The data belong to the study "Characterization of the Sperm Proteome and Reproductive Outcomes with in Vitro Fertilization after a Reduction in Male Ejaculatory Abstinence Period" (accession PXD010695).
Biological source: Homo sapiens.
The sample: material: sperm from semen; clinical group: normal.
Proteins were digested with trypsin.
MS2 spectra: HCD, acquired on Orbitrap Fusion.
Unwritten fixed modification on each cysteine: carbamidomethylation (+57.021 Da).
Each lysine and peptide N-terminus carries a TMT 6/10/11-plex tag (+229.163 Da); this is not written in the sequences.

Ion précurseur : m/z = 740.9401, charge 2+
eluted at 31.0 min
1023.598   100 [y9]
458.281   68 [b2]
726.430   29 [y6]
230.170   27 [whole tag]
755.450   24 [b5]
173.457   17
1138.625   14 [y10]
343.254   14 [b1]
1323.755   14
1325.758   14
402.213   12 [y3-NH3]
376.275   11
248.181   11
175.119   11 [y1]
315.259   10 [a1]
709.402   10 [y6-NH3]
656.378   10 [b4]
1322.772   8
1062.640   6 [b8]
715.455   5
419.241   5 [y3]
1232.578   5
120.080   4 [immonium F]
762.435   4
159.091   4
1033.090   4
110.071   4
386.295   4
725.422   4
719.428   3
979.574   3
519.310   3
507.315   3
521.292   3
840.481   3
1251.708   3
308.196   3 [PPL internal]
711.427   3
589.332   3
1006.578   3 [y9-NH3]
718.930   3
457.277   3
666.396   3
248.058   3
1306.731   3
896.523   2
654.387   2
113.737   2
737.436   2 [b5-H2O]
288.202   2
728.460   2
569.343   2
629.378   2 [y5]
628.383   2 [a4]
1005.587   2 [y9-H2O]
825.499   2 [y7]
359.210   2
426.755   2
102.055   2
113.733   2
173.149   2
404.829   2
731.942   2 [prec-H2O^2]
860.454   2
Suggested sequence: LDPTVPPLPFR
P(correct): 99%
Mass error: +0.3 ppm
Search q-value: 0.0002
Protein match: Fatty-acid amide hydrolase 1 (FAAH, O00519)
Protein positions: 305-315
Observed mass: 1479.866 Da
Order not shown by the fragments: P3-T4, P7-L8, P9-F10